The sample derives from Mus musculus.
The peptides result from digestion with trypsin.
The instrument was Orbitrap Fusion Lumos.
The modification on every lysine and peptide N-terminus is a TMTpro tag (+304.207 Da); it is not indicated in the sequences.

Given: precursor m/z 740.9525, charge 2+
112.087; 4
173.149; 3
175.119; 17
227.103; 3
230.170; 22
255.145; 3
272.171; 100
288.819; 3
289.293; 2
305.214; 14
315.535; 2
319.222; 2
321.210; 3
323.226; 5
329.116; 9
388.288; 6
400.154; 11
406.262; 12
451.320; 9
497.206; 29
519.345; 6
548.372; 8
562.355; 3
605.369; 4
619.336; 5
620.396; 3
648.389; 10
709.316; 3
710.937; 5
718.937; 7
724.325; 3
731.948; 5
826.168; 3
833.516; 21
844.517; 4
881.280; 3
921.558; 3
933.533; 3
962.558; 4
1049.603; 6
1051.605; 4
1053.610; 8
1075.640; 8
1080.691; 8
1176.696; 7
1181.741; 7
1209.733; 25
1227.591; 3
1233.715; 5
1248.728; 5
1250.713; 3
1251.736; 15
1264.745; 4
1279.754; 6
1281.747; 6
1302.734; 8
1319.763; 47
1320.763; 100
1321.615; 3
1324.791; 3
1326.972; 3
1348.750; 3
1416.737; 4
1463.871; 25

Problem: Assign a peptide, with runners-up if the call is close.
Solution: TLEKEPR
Match confidence: 98%

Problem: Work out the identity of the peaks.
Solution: 112.087: imm(R-NH3), 175.119: y1, 255.145: y2-NH3, 272.171: y2, 305.214: cleaved tag, 406.262: b1, 519.345: b2, 605.369: b5++, 620.396: a3, 648.389: b3, 731.948: precursor-H2O++, 833.516: y4, 962.558: y5, 1075.640: y6, 1080.691: b4, 1181.741: a5, 1209.733: b5